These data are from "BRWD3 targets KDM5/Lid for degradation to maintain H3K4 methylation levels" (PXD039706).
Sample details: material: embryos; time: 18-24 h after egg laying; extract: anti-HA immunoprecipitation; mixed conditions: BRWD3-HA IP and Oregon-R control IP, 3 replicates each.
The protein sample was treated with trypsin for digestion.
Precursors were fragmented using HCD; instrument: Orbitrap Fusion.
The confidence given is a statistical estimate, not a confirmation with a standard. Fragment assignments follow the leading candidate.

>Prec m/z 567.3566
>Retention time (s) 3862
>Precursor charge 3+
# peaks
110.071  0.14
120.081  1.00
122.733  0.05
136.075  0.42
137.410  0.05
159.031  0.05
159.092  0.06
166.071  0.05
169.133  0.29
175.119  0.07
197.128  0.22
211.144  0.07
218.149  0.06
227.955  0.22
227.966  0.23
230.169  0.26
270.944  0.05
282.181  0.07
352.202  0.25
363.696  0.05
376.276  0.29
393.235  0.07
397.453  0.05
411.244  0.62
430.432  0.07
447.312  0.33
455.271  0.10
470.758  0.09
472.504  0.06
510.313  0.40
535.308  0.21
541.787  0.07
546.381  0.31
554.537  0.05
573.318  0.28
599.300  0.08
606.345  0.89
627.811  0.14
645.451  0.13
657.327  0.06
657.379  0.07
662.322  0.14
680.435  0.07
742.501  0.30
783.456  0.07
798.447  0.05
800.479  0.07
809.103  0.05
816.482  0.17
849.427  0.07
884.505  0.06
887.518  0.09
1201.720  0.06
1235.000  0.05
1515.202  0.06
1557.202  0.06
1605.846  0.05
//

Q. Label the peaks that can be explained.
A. b(4) (606.345) | Imm-Y (136.075) | y(2) (447.312) | y(3) (546.381) | y(5) (742.501) | y(1) (376.276) | whole tag (230.169) | b(3) (535.308) | b(6) (816.482) | y(4) (645.451) | b(7) (887.518) | b(1) (393.235) | int APL (282.181)

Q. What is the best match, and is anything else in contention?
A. {"(+229.16)-YAAAPLAAPVVAK(+229.16)": 0.99}